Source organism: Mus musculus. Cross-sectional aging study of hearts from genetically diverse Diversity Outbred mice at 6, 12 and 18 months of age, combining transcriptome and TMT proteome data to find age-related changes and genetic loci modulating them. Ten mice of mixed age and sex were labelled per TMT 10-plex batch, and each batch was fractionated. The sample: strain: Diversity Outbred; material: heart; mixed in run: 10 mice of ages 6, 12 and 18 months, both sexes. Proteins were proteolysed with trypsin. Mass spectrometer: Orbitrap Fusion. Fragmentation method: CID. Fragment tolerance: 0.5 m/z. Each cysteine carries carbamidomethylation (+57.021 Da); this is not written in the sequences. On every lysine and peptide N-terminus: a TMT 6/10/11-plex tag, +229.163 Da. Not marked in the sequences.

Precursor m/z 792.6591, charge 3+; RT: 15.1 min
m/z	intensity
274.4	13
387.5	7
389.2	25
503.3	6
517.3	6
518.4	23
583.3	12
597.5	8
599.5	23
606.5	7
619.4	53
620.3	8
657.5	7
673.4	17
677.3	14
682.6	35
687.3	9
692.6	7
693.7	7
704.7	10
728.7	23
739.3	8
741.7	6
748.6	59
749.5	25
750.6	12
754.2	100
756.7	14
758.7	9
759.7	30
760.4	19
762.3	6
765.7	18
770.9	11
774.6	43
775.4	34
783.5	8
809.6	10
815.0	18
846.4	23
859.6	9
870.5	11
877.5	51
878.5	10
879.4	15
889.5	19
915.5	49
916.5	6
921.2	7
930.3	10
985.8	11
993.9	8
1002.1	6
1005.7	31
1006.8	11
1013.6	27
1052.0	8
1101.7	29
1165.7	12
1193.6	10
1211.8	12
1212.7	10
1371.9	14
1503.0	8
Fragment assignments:
mz,ion
274.4,y2+ +VR
389.2,y3+ +D
518.4,y4+ +E
619.4,y5+ +T
748.6,y6+ +E
877.5,y7+ +E
1005.7,y8+ +Q
503.3,y8++
1165.7,y9+ +C
583.3,y9++
682.6,y11++ +PT
809.6,y13++ +SS(+79.97)
889.5,y14++ +C
1002.1,y16++ +PQ
599.5,b4+
846.4,b6+ +CS
1013.6,b7+ +S(+79.97)
606.5,b9++ +PT
815.0,b12++ +CQE
879.4,b13++ +E
930.3,b14++ +T
1052.0,b16++ +ED
1101.7,b17++ +V
673.4,y11-H2O++
915.5,b7-H3PO4+
1193.6,b9-H2O+
597.5,b9-H2O++
677.3,b10-H2O++
870.5,b13-H2O++
921.2,b14-H2O++
985.8,b15-H2O++
765.7,y12++ or b12-H3PO4++
620.3,y5+ 13C
749.5,y6+ 13C
878.5,y7+ 13C
916.5,b7-H3PO4+ 13C
1006.8,y8+ 13C
Top candidate: SGPQCSS(+79.97)PTCQEETEDVR
Est. probability: 0.90
Close rivals: SGPQCS(+79.97)SPTCQEETEDVR - 0.05
The fragments leave the site open.
Modified residues: phosphorylation on S7; Chemical formula: C87[13C]4H148N26[15N]O41PS2; Monoisotopic mass: 2374.9610 Da; Mass error: -2.3 ppm; Matched intensity: 62%; Species: Mus musculus; Residues whose order the peaks leave open: S1-G2, P3-Q4, P8-T9